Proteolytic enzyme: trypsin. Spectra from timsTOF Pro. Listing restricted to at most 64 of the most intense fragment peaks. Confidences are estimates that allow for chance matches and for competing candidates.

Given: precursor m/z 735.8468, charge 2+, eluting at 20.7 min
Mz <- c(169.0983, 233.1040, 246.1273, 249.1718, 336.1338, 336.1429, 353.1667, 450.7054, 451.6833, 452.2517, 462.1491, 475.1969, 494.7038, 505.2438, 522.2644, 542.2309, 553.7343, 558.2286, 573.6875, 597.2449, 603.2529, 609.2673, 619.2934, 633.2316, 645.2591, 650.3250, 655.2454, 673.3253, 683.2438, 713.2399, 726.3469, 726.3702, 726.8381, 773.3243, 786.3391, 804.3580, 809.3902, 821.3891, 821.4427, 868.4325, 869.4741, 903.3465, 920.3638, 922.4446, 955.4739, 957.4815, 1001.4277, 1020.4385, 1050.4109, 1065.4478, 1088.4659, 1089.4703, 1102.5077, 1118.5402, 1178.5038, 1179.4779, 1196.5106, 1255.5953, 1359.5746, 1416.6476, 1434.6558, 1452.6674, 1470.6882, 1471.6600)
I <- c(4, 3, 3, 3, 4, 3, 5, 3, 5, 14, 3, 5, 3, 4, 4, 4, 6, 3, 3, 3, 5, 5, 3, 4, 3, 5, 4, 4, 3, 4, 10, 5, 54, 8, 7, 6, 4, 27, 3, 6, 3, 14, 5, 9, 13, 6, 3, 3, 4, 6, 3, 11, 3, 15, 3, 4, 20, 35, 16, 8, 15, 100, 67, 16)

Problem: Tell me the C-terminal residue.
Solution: Lysine, i.e. K.

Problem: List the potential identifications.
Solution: QSHYSSTEVSFAK (99%)

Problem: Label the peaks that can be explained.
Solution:
336.1338,b3-NH3
451.6833,b8-H2O^2+
452.2517,y4
475.1969,internal SHYS
553.7343,b10^2+
603.2529,b5
619.2934,y11-H2O^2+
726.8381,prec-H2O^2+
773.3243,b7-H2O
868.4325,y8
903.3465,b8-NH3
920.3638,b8
955.4739,y9
1001.4277,b9-H2O
1088.4659,b10-H2O
1118.5402,y10
1255.5953,y11
1470.6882,prec

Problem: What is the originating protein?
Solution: Protein LEG1 homolog (LOC116066504, A0A8C9WWS1, Sander lucioperca), residues 229 to 241.

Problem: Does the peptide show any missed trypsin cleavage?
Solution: No, none.

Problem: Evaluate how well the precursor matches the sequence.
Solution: m/z (calc) = 735.8466; error = +0.3 ppm.

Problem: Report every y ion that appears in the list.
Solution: y4, y8, y9, y10 and y11.